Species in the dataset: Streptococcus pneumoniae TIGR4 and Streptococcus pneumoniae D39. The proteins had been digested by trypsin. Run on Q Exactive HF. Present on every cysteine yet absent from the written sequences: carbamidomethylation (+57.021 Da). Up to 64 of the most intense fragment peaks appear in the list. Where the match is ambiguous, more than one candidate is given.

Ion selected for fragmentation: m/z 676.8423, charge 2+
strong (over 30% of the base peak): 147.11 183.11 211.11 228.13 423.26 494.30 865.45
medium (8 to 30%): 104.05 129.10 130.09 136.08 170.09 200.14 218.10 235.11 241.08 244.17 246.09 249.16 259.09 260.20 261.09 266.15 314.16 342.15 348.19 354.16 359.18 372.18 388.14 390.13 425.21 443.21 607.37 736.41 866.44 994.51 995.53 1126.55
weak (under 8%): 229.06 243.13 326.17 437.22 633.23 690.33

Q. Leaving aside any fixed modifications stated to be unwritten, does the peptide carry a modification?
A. No modification to report.

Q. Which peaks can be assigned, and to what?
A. {"y1": 147.11, "y2": 260.20, "y3": 423.26, "y4": 494.30, "y5": 607.37, "y6": 736.41, "y7": 865.45, "y8": 994.51, "b2": 228.13, "b3": 359.18, "y1-H2O": 129.10, "y1-NH3": 130.09, "b2-NH3": 211.11, "b3-NH3": 342.15, "a2": 200.14, "internal AY": 235.11, "internal EI": 243.13, "internal NM": 246.09, "internal EE": 259.09, "internal ME": 261.09, "internal IAY": 348.19, "internal EEI": 372.18, "internal EEE": 388.14, "internal MEE": 390.13, "M immonium": 104.05, "Y immonium": 136.08}

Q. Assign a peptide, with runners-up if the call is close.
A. LNMEEEIAYIK - confident, 99%

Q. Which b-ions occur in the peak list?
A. b2 and b3.

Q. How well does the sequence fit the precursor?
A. Against the calculated m/z of 676.8420, the error is +0.5 ppm.

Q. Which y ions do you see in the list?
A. y1, y2, y3, y4, y5, y6, y7 and y8.